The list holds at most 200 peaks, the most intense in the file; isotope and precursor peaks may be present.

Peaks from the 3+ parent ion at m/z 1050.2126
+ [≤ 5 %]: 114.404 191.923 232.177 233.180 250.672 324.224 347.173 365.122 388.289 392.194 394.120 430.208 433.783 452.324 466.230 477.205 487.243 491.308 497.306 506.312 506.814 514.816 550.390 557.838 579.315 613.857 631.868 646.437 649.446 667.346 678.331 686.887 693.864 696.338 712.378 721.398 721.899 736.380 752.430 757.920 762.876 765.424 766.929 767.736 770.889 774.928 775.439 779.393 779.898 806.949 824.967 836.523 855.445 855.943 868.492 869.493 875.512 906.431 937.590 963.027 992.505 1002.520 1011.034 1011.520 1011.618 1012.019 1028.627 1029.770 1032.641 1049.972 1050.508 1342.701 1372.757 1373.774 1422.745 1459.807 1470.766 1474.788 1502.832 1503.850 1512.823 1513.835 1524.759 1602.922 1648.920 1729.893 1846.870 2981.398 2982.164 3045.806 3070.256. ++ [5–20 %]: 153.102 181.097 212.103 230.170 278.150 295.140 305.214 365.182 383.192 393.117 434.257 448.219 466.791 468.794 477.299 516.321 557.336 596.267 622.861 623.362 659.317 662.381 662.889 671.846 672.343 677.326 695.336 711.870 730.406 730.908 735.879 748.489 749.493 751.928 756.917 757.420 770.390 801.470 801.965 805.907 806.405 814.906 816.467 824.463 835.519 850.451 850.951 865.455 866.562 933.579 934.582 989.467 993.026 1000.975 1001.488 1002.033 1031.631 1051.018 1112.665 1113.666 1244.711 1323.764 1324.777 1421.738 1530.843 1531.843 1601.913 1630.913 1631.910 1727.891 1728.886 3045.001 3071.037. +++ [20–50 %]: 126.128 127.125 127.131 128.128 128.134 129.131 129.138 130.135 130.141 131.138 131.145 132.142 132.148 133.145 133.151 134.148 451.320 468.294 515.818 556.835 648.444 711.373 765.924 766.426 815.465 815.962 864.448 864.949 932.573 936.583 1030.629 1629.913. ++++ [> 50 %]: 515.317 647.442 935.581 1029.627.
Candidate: [TMTpro]-EK[TMTpro]S[Phospho]PPDQSAVPNT[Phospho]PPSTPVK[TMTpro]
Match confidence: 99%
Mass error: +2.7 ppm | Matched intensity: 79% | From protein: Alpha-adducin (Add1, Q9QYC0) | Residues: 598-617
Fragment matches: 451.320 y1, 550.390 y2, 647.442 y3, 324.224 y3++, 748.489 y4, 835.519 y5, 932.573 y6, 466.791 y6++, 1029.627 y7, 515.317 y7++, 1421.738 y10, 711.373 y10++, 434.257 b1, 866.562 b2, 433.783 b2++, 1342.701 b6, 671.846 b6++, 735.879 b7++, 779.393 b8++, 814.906 b9++, 1727.891 b10, 864.448 b10++, 1011.618 y7-H2O, 506.312 y7-H2O++, 1112.665 y8-H3PO4, 556.835 y8-H3PO4++, 613.857 y9-H3PO4++, 1323.764 y10-H3PO4, 662.381 y10-H3PO4++, 935.581 b3-H3PO4, 468.294 b3-H3PO4++, 1244.711 b6-H3PO4, 622.861 b6-H3PO4++, 686.887 b7-H3PO4++, 1459.807 b8-H3PO4, 730.406 b8-H3PO4++, 770.390 b8-H2O++, 1530.843 b9-H3PO4, 765.924 b9-H3PO4++, 805.907 b9-H2O++, 1629.913 b10-H3PO4, 815.465 b10-H3PO4++, 855.445 b10-H2O++, 1011.520 b13-H3PO4++, 212.103 PN internal, 383.192 PPST internal, 393.117 PNT[Phospho] internal, 579.315 PPSTPV internal, 596.267 PPDQSA internal, 305.214 cleaved tag, 126.128 reporter, 127.125 reporter, 127.131 reporter, 128.128 reporter, 128.134 reporter, 129.131 reporter, 129.138 reporter, 130.135 reporter, 130.141 reporter, 131.138 reporter, 131.145 reporter, 132.142 reporter, 132.148 reporter, 133.145 reporter, 133.151 reporter, 134.148 reporter, 394.120 PNT[Phospho] internal isotope, 452.324 y1 isotope, 468.794 b3-H3PO4++ isotope, 506.814 y7-H2O++ isotope, 515.818 y7++ isotope, 516.321 y7++ 2nd isotope, 557.336 y8-H3PO4++ isotope, 557.838 y8-H3PO4++ 2nd isotope, 623.362 b6-H3PO4++ isotope, 648.444 y3 isotope, 649.446 y3 2nd isotope, 672.343 b6++ isotope, 711.870 y10++ isotope, 712.378 y10++ 2nd isotope, 730.908 b8-H3PO4++ isotope, 736.380 b7++ isotope, 749.493 y4 isotope, 766.426 b9-H3PO4++ isotope, 766.929 b9-H3PO4++ 2nd isotope, 770.889 b8-H2O++ isotope, 779.898 b8++ isotope, 806.405 b9-H2O++ isotope, 815.962 b10-H3PO4++ isotope, 816.467 b10-H3PO4++ 2nd isotope, 836.523 y5 isotope, 855.943 b10-H2O++ isotope, 864.949 b10++ isotope, 865.455 b10++ 2nd isotope, 933.579 y6 isotope, 934.582 y6 2nd isotope, 936.583 b3-H3PO4 isotope, 937.590 b3-H3PO4 2nd isotope, 1012.019 b13-H3PO4++ isotope, 1030.629 y7 isotope, 1031.631 y7 2nd isotope, 1032.641 y7 3rd isotope, 1113.666 y8-H3PO4 isotope, 1324.777 y10-H3PO4 isotope, 1422.745 y10 isotope, 1531.843 b9-H3PO4 isotope, 1630.913 b10-H3PO4 isotope, 1631.910 b10-H3PO4 2nd isotope, 1728.886 b10 isotope, 1729.893 b10 2nd isotope

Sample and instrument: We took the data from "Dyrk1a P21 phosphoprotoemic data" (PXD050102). organism=Mus musculus. Digestion enzyme: trypsin. Acquisition: HCD on Orbitrap Fusion.